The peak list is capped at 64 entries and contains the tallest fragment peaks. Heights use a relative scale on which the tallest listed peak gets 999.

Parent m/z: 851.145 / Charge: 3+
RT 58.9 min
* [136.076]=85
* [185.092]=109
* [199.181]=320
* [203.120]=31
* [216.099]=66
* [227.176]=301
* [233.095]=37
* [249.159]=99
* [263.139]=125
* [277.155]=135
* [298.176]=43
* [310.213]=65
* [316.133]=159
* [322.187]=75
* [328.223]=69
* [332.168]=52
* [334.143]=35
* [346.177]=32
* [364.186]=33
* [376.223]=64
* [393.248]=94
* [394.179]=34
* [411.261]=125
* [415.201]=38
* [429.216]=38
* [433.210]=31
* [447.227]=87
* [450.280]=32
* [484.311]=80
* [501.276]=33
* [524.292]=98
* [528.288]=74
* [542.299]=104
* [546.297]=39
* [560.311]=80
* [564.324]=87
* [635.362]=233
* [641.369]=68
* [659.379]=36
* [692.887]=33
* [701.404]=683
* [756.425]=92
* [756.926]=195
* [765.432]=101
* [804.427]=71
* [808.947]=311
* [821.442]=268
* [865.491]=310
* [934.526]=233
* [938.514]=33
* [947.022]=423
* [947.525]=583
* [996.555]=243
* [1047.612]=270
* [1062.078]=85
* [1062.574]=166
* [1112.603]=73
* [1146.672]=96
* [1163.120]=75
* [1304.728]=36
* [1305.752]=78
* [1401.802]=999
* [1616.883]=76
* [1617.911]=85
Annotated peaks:
y(2) +FR 322.187
y(3) +K 450.280
y(4) +N 564.324
y(5) +A 635.362
y(6) +W 821.442
y(7) +L 934.526
y(8) +L 1047.612
y(9) +V 1146.672
y(12) +PGT 1401.802
y(12)++ 701.404
y(13)++ +Q 765.432
y(14) +S 1616.883
y(14)++ 808.947
y(15)++ +L 865.491
y(16)++ +Y 947.022
y(17)++ +V 996.555
y(18)++ +M 1062.078
y(19)++ +T 1112.603
y(20)++ +T 1163.120
b(2) +LL 227.176
b(3) +T 328.223
b(5) +TM 560.311
b(6) +V 659.379
y(12)-NH3++ 692.887
y(13)-H2O++ 756.425
y(13)-NH3++ 756.926
y(16)-NH3++ 938.514
b(3)-H2O 310.213
b(4)-H2O 411.261
b(5)-H2O 542.299
b(6)-H2O 641.369
b(7)-H2O 804.427
a(2) 199.181
internal SQ 216.099
internal TM 233.095
internal YL-CO 249.159
internal VY 263.139
internal YL 277.155
internal TTM-H2O 316.133
internal TTM 334.143
internal YLS-H2O 346.177
internal YLS 364.186
internal VYL 376.223
internal MVY 394.179
internal TTMV 433.210
internal LTTM 447.227
imm Y 136.076
y(16)++ iso1 947.525
y(18)++ iso1 1062.574
Peptide call: LLTTMVYLSQPGTVLLWANKFR
Estimated confidence: 0.99
Modifications: none; Molecular formula: C120H191N29O30S; Calculated monoisotopic mass: 2550.4032 Da; Backbone bonds with an ion: 17 of 21; Protein: Protein-lysine methyltransferase METTL21C (METTL21C, Q5VZV1); Protein positions: 205-226; Observed mass: 2550.413 Da

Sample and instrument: The sample originates from Homo sapiens. Proteins were digested with trypsin. Note that fragmentation was by HCD.